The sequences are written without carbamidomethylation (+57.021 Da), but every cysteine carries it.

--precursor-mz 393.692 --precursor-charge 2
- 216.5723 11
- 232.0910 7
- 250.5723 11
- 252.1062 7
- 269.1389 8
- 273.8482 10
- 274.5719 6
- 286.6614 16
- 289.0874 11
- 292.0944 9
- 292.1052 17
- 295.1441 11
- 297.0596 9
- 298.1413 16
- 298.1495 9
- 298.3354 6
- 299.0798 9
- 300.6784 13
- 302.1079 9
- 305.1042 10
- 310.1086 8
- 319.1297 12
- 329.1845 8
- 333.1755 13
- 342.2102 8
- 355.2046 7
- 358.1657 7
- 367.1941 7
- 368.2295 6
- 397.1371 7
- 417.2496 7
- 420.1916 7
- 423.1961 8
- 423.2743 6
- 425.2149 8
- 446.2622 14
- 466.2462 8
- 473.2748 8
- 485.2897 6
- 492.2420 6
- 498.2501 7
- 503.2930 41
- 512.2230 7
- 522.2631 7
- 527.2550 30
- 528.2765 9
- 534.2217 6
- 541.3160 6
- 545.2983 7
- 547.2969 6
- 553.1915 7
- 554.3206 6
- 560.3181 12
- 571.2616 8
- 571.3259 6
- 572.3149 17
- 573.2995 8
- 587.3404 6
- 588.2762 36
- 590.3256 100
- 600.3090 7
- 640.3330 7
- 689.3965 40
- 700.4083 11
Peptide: unassigned
Precursor neutral mass: 785.369 Da

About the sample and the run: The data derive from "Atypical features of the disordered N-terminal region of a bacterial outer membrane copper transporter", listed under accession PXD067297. The biological source of the sample is Caulobacter vibrioides NA1000. Sample details: strain: NA1000; medium: PYE. The proteins underwent trypsin digestion. Acquisition was done on timsTOF Pro.